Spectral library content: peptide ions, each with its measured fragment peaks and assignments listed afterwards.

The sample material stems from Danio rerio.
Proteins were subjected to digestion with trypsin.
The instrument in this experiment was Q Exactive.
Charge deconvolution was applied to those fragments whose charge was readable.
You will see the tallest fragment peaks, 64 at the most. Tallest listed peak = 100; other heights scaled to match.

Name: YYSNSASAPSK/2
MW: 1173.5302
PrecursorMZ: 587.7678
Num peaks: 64
101.071 5
102.055 4
110.072 3
117.102 4
119.049 3
129.102 27 y1-H2O
130.086 6 y1-NH3
136.076 100 Imm-Y
147.113 28 y1
152.070 6
173.057 3
173.091 4
175.119 7
183.077 3
185.092 2 internal PS
186.088 3
201.086 4
201.123 3
207.113 4
211.108 3
215.138 2
228.134 22
234.145 3 y2
235.144 6
242.149 2
248.161 6
251.140 5
263.139 5
279.134 7
299.139 52 a2
308.162 2
310.176 20
313.187 5 y3-H2O
315.130 5
326.171 13
327.133 8 b2
331.197 32 y3
341.218 6
354.090 3
359.203 12
361.183 3
361.244 12
365.696 3
402.234 6 y4
442.201 3
442.267 2
489.238 6
555.760 4
560.304 4 y6
561.266 3
579.254 3 precursor-NH3^2
647.330 5 y7
717.348 5
761.383 3 y8
788.382 3
789.376 5
831.390 3 y9-NH3
832.364 2
848.410 36 y9
874.446 5
982.413 2
1011.474 2 y10
1012.432 13
1012.440 3
Match probability: 90%

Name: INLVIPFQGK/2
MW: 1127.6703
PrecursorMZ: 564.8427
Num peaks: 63
101.072 4 Imm-Q
110.072 4
112.837 1
120.081 26 Imm-F
129.102 7 y1-H2O
130.086 2 y1-NH3
136.076 5
138.824 1
141.102 2
147.113 7 y1
173.129 8
177.112 2
183.112 12
185.165 6 internal LV-CO
200.139 17 a2
201.123 3
204.097 2
204.134 3 y2
211.107 8 b2-NH3
211.143 3 internal IP
213.159 7 internal LV
217.133 4 internal PF-CO
227.103 1
228.134 76 b2
230.652 1
233.165 1
245.128 5 internal PF
262.156 2
267.148 1
268.912 1
282.182 1
296.197 6
314.181 5 y3-H2O
315.166 9 y3-NH3
327.202 9 internal NLV
332.193 10 y3
338.182 1
341.219 30 b3
343.032 9
361.043 38
373.187 15 internal PFQ
395.265 15
412.291 2 a4
423.264 2 b4-NH3
425.266 1
430.208 3 internal PFQG
440.286 7 b4
456.269 2
479.258 6 y4
486.270 2 internal IPFQ
488.955 1
502.253 11
558.294 1
576.313 100 y5
649.318 2
671.383 2
689.397 42 y6
788.464 20 y7
901.552 14 y8
912.501 2
984.560 1
1015.575 3
1016.559 2
Match probability: 99%

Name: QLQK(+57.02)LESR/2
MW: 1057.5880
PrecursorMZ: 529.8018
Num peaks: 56
101.071 8 a1
102.055 1 Imm-E
110.071 3
112.087 2 Imm-R-NH3
113.107 2
129.066 3
129.102 3
130.086 1
136.076 1
141.066 1
141.102 5
147.112 3
158.092 2 y1-NH3
169.097 3
175.119 10 y1
186.123 5
196.144 9
197.129 10
214.155 10 a2
224.139 8 b2-H2O
225.123 3 b2-NH3
242.150 4 b2
243.095 1
245.124 2 y2-NH3
262.151 25 y2
272.171 11
280.129 4
296.171 2
297.155 1
345.200 3 y5^2
352.197 2 b3-H2O
353.181 2 b3-NH3
391.193 12 y3
400.224 3 y6-H2O^2
465.283 3
498.286 2
504.277 18 y4
522.284 1
634.353 1
644.371 3
651.384 1 b5-NH3
689.393 14 y5
716.333 1
755.406 3
779.434 1 b6-H2O
780.426 3 b6-NH3
788.317 6
799.435 1 y6-H2O
800.429 9 y6-NH3
817.451 21 y6
895.501 2
930.539 6 y7
979.518 2
996.552 11
1023.548 9
1040.574 100
Match probability: 90%

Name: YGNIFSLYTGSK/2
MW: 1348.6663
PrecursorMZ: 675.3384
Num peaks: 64
101.071 4
102.056 6
110.072 14
120.081 51 Imm-F
126.055 6
129.102 18 y1-H2O
130.065 4
130.086 9 y1-NH3
136.076 100 Imm-Y
141.102 3
143.118 5
147.113 14 y1
148.076 4
155.082 5
159.092 7
171.113 5
172.071 5 internal GN
175.119 7
183.113 5 internal SL-H2O
183.149 4
185.128 4
185.164 17
187.144 3
193.097 6 a2
196.145 3
197.129 5
200.140 23 internal NI-CO
201.123 10 internal SL
213.088 3
213.160 8
214.155 4
215.139 3
221.092 24 b2
228.133 5 internal NI
233.166 11 internal IF-CO
234.145 8 y2
235.108 3 internal FS
240.133 5
242.149 4
243.095 6
261.160 8 internal IF
273.166 12
285.157 4 internal GNI
289.140 10
291.166 12 y3
302.149 27
307.141 4 a3
320.160 6
330.180 6
335.135 62 b3
356.179 16
392.214 28 y4
403.198 12
420.224 13 a4
448.223 4 b4
503.249 9
550.263 4
555.277 19 y5
668.356 9 y6
755.392 47 y7
884.447 8 y8-H2O
902.461 72 y8
1015.536 9 y9
1186.597 8
Match probability: 99%